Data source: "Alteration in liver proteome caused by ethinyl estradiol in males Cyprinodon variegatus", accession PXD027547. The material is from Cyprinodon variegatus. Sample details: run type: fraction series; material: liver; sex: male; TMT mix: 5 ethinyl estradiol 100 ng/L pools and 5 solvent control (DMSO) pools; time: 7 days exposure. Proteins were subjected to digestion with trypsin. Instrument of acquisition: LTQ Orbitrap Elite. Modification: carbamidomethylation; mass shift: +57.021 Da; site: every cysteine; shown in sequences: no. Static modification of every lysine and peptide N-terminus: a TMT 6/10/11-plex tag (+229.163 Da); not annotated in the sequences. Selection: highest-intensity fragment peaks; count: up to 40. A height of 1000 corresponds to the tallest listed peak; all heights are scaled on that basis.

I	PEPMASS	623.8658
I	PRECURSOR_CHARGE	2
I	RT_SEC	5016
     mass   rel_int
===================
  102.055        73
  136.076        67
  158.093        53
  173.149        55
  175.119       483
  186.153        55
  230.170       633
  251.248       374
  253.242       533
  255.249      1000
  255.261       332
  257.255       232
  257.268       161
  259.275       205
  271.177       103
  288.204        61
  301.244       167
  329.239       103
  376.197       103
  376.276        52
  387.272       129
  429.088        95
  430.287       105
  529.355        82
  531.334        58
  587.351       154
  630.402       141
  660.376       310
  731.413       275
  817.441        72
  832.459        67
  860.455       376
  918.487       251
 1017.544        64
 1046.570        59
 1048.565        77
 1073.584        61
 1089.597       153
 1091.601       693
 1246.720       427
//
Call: VTTEAEVLR
Estimated confidence: 99%
Formula: C51[13C]4H96N13[15N]O18; Monoisotopic mass: 1245.7132 Da; Precursor error: +3.1 ppm; Intensity explained: 46%; Bonds covered: 8 of 8; Species: Cyprinodon variegatus; Measured neutral mass: 1245.717 Da
Peak annotations: 102.055 (imm. E), 158.093 (y1-NH3), 175.119 (y1), 230.170 (intact tag), 271.177 (y2-NH3), 288.204 (y2), 301.244 (a1), 329.239 (b1), 387.272 (y3), 430.287 (b2), 531.334 (b3), 587.351 (y5), 660.376 (b4), 731.413 (b5), 817.441 (y7), 832.459 (a6), 860.455 (b6), 918.487 (y8), 1246.720 (precursor)